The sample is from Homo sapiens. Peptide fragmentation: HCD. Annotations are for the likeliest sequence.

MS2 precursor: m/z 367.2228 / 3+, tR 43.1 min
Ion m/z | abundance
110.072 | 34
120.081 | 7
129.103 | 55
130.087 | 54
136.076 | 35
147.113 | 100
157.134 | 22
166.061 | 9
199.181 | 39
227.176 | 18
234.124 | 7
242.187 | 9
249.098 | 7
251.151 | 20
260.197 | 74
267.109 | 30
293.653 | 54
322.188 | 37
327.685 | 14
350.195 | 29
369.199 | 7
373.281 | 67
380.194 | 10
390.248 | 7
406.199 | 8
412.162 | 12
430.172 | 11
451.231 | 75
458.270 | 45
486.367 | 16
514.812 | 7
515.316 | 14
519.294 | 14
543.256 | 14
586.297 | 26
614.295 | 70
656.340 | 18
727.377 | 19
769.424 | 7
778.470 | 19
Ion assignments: y1 +K (147.113) | y2 +L (260.197) | y3 +L (373.281) | y4 +L (486.367) | y6 +EY (778.470) | y7²⁺ +H (458.270) | y8²⁺ +I (514.812) | b3 +AIH (322.188) | b4 +E (451.231) | b5 +Y (614.295) | b6 +L (727.377) | y1-H2O (129.103) | y1-NH3 (130.087) | y2-H2O (242.187) | a2 (157.134) | a5 (586.297) | int LL-CO (199.181) | int LL (227.176) | int HE-H2O (249.098) | int IH (251.151) | int HE (267.109) | int IHE (380.194) | int EYL (406.199) | int HEY-H2O (412.162) | int HEY (430.172) | int IHEY (543.256) | immonium H (110.072) | immonium Y (136.076)
Leading candidate: AIHEYLLLK
Confidence: 99%
Theoretical neutral mass: 1098.6437 Da
Protein: Probable ATP-dependent RNA helicase DDX41 (DDX41, Q9UJV9)
Protein positions: 447-455
Precursor neutral mass: 1098.647 Da
Order not shown by the fragments: none